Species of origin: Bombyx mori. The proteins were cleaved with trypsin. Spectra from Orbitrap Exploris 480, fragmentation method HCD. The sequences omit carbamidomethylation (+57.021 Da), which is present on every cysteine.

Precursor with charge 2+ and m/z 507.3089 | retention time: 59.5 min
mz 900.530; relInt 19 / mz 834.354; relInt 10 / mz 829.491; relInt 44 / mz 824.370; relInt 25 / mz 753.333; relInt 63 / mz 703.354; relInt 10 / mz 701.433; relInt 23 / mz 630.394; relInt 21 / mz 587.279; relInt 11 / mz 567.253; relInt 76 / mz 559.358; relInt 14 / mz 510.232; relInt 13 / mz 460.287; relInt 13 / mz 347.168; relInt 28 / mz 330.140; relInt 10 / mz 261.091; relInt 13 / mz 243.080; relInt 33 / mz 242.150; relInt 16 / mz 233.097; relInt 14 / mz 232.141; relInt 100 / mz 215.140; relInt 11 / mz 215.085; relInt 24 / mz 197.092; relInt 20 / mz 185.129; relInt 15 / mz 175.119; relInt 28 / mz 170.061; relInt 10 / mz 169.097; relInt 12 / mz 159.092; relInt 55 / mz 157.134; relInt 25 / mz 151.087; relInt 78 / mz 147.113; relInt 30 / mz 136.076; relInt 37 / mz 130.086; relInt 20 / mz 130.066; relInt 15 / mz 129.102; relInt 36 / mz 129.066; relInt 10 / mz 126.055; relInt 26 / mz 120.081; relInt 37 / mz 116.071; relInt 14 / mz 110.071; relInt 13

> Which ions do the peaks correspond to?
175.119 → y1
460.287 → y4
559.358 → y5
630.394 → y6
701.433 → y7
829.491 → y9
900.530 → y10
185.129 → b2
242.150 → b3
157.134 → a2

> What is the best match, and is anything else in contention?
  LAGAAAVALTR [99%]